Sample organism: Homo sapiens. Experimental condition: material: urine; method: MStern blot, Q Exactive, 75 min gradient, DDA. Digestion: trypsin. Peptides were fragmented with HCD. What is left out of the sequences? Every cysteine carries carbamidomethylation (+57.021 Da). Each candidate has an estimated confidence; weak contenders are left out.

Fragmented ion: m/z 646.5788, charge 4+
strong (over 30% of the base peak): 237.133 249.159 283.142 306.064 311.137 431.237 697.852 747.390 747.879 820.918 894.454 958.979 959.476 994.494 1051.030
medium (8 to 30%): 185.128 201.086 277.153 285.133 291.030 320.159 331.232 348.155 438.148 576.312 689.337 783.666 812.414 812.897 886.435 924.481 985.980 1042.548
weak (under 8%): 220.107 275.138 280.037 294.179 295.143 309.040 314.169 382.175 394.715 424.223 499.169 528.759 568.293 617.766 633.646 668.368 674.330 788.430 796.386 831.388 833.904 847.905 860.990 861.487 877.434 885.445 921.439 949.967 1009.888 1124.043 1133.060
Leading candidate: TAFYLAEFFVNEARKNNHHFK
Match probability: 0.99
Formula: C121H171N33O31 | Theoretical neutral mass: 2582.2819 Da | Precursor mass error: +1.6 ppm | Explained intensity: 69% | Bond coverage: 14 of 20 | Measured neutral mass: 2582.286 Da | Order taken from the database: T1-F3, N11-E12, A13-R14, F20-K21
Assigned peaks:
994.494: y16 2+
283.142: int. FY-CO
747.390: y12 2+
894.454: b15 2+
959.476: y15 2+ isotope
1051.030: y17 2+
820.918: y13 2+
311.137: int. FY
958.979: y15 2+
697.852: y11 2+
431.237: y3
985.980: y16-NH3 2+
320.159: b3
277.153: y2-NH3
185.128: int. LA
201.086: int. AE
576.312: y9 2+
285.133: int. HF
924.481: y7
812.414: y13-NH3 2+
689.337: y11-NH3 2+
348.155: int. AEF
424.223: int. FYL
294.179: y2
568.293: y4
885.445: b15-H2O 2+
314.169: int. LAE
295.143: int. FF
949.967: y15-H2O 2+
796.386: b7
382.175: int. AFY
1124.043: y18-NH3 2+